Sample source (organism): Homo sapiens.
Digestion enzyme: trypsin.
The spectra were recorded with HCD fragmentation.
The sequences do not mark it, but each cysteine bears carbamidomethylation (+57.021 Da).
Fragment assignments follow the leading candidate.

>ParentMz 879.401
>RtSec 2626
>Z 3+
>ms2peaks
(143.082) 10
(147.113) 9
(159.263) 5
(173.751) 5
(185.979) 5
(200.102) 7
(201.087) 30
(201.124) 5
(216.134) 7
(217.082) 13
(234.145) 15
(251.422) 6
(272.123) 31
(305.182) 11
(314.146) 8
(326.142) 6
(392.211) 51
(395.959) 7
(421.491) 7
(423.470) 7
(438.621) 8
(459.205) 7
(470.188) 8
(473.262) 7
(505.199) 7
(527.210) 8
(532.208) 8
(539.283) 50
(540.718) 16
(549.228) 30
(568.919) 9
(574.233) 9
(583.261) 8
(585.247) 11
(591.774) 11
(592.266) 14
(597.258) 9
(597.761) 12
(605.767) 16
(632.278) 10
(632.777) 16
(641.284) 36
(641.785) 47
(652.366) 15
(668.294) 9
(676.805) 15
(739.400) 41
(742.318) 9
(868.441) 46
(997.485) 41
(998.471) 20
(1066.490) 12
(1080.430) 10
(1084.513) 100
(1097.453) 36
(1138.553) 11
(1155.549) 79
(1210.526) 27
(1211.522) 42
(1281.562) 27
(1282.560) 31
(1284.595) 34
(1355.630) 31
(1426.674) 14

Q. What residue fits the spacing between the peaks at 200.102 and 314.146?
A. Between the peaks lies a gap of 114.044, matching asparagine (N), for which the residue mass is 114.043.

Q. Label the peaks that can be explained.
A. y1+ +K = 147.113; y2+ +S = 234.145; y3+ +A = 305.182; y4+ +S = 392.211; y5+ +F = 539.283; y6+ +L = 652.366; y7+ +S = 739.400; y8+ +E = 868.441; y9+ +E = 997.485; y10+ +S = 1084.513; y11+ +A = 1155.549; y12+ +E = 1284.595; y13+ +A = 1355.630; y14+ +A = 1426.674; b3+ +AGA = 200.102; b4+ +N = 314.146; b6+ +ME = 574.233; b9++ +NHN = 470.188; b11+ +SA = 1097.453; b11++ = 549.228; b12+ +L = 1210.526; b12++ = 605.767; b13+ +A = 1281.562; b13++ = 641.284; b14++ +A = 676.805; y2-H2O+ = 216.134; b10-NH3++ = 505.199; b11-NH3++ = 540.718; b12-NH3++ = 597.258; b13-H2O++ = 632.278; b13-NH3++ = 632.777; b14-NH3++ = 668.294; internal AA = 143.082; internal AE = 201.087; internal SL = 201.124; internal SE = 217.082; internal AAE = 272.123; internal EESL = 459.205; b12-NH3++ 13C = 597.761; b13++ 13C = 641.785; b13+ 13C = 1282.560

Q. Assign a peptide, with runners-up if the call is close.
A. AGANMENHNSALAAEASEESLFSASK - 99%

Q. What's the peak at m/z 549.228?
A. The signal at m/z 549.228 is annotated b11++: the first 11 residues (AGANMENHNSA), charge 2+.

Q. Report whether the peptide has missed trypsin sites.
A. None were missed.

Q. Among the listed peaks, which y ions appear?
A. y1, y2, y3, y4, y5, y6, y7, y8, y9, y10, y11, y12, y13 and y14.

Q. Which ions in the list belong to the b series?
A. b3, b4, b6, b9, b11, b12, b13 and b14.